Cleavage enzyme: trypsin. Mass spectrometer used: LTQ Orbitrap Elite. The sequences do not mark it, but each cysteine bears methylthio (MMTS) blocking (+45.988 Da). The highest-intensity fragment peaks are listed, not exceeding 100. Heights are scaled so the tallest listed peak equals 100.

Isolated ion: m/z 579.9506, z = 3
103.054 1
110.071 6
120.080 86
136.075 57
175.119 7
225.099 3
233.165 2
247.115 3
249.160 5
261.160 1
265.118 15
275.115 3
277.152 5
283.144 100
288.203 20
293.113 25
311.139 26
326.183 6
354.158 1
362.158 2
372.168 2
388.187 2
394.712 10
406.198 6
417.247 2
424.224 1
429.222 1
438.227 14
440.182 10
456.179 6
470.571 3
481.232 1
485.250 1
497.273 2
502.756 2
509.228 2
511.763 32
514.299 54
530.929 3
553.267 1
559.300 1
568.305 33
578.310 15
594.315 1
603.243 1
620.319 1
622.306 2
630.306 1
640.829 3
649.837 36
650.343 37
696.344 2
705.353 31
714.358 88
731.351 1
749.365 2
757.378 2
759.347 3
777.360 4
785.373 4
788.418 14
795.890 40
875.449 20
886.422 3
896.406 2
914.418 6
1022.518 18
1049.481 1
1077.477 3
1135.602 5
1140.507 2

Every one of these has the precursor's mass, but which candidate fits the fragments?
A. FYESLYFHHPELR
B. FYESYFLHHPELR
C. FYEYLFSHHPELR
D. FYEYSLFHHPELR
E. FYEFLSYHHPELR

Candidate C, FYEYLFSHHPELR. Matching b and y ions: 12 for A, 12 for B, 19 for C, 15 for D and 12 for E.

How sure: very strong, 99%
Explained peaks: 110.071 [immonium H], 120.080 [immonium F], 136.075 [immonium Y], 175.119 [y1], 225.099 [internal-SH], 233.165 [internal-LF-CO], 249.160 [internal-YL-CO], 261.160 [internal-LF], 265.118 [internal-YE-CO], 277.152 [internal-YL], 283.144 [a2], 288.203 [y2], 293.113 [internal-YE], 311.139 [b2], 326.183 [y5++], 354.158 [internal-FSH-H2O], 362.158 [internal-SHH], 372.168 [internal-FSH], 388.187 [internal-EYL-H2O], 394.712 [y6++], 406.198 [internal-EYL], 417.247 [y3], 424.224 [internal-YLF], 429.222 [y7-H2O++], 438.227 [y7++], 440.182 [b3], 456.179 [internal-YEY], 485.250 [internal-LFSH], 497.273 [y4-NH3], 502.756 [y8-H2O++], 509.228 [internal-FSHH], 511.763 [y8++], 514.299 [y4], 530.929 [y12+++], 553.267 [internal-EYLF], 559.300 [y9-H2O++], 568.305 [y9++], 603.243 [b4], 640.829 [y10-H2O++], 649.837 [y10++], 650.343 [y10++ isotope], 705.353 [y11-H2O++], 714.358 [y11++], 788.418 [y6], 795.890 [y12++], 875.449 [y7], 1022.518 [y8], 1135.602 [y9]